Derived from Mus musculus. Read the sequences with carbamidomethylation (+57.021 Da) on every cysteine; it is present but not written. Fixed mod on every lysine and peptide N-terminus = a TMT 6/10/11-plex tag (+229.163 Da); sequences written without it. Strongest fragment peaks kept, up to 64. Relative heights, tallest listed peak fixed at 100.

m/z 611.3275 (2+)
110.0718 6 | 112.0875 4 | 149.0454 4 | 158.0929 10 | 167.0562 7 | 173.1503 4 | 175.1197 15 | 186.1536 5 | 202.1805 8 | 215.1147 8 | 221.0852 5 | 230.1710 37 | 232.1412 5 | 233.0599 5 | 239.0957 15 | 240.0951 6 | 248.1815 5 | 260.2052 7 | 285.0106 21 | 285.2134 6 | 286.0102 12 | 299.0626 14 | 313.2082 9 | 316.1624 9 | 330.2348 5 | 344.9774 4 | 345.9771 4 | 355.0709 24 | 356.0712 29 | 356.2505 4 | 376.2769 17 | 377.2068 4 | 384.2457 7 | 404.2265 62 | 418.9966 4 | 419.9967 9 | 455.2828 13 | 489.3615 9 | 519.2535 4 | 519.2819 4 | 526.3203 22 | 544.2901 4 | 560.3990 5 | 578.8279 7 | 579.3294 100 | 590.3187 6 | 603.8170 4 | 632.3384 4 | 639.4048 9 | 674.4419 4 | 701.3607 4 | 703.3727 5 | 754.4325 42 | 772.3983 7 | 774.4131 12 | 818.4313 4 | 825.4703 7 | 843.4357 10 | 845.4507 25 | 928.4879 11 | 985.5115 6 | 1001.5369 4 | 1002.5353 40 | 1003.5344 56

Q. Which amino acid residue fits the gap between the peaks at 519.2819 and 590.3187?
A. Measured gap 71.0368 versus residue mass 71.0371: a match to alanine (A).

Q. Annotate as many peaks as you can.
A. y1+ 175.12 | y2+ 232.14 | y4+ 404.23 | y5+ 519.25 | y6+ 632.34 | y7+ 703.37 | y8+ 774.41 | y9+ 845.45 | b1+ 377.21 | b3+ 519.28 | b4+ 590.32 | b6+ 818.43 | y1-NH3+ 158.09 | y2-NH3+ 215.11 | y3-NH3+ 316.16 | b2-CH4SO+ 384.25 | b3-CH4SO+ 455.28 | b4-CH4SO+ 526.32 | b5-CH4SO+ 639.40 | b6-CH4SO+ 754.43 | b7-CH4SO+ 825.47 | prec-CH4SO++ 579.33 | immonium R-NH3 112.09 | cleaved tag 230.17

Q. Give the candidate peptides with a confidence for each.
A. M[+15.9949]AAALN[+0.9840]ATGR
Match probability: 99%

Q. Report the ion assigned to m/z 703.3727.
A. The peak at m/z 703.3727 is the ion y7+, which here means the last 7 residues (ALNATGR), charge 1+.

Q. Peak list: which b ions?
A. b1, b3, b4 and b6.

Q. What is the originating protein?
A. Alpha-N-acetylgalactosaminidase (Naga, Q9QWR8), residues 172 to 181.